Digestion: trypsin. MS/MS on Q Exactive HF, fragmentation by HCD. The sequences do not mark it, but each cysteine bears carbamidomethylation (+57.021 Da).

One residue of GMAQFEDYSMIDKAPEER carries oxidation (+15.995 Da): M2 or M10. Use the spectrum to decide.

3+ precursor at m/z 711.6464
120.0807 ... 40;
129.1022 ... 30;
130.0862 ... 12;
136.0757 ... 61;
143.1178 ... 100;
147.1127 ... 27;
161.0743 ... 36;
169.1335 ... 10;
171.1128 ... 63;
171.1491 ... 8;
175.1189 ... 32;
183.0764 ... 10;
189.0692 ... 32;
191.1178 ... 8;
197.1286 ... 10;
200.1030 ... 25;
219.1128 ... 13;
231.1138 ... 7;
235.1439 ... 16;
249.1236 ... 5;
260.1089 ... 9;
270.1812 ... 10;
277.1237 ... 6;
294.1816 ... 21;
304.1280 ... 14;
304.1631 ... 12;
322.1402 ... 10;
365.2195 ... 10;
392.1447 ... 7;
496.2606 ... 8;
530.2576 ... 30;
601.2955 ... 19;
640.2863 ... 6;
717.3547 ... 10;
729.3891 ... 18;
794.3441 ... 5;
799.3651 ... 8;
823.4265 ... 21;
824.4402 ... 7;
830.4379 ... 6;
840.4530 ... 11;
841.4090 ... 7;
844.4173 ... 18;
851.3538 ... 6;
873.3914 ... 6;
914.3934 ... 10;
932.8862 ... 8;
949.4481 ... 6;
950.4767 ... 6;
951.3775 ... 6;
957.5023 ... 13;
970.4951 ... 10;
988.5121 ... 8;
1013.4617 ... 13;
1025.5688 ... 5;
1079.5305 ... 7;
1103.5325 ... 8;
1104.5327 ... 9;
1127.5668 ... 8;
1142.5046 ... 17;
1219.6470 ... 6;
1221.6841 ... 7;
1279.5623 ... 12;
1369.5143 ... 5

Localization to M10 is in line with b2 at 189.0692, b3 at 260.1089 and y9 at 1104.5327; localization to M2 is not. Result: site M10, GMAQFEDYSM[Oxidation]IDKAPEER.

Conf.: very high, 99%
Annotated peaks:
* 120.0807 = imm F
* 136.0757 = imm Y
* 161.0743 = a2
* 175.1189 = y1
* 189.0692 = b2
* 260.1089 = b3
* 304.1631 = y2
* 392.1447 = int. FED
* 530.2576 = y4
* 601.2955 = y5
* 729.3891 = y6
* 844.4173 = y7
* 873.3914 = y14++
* 957.5023 = y8
* 1104.5327 = y9
* 1127.5668 = y10-CH4SO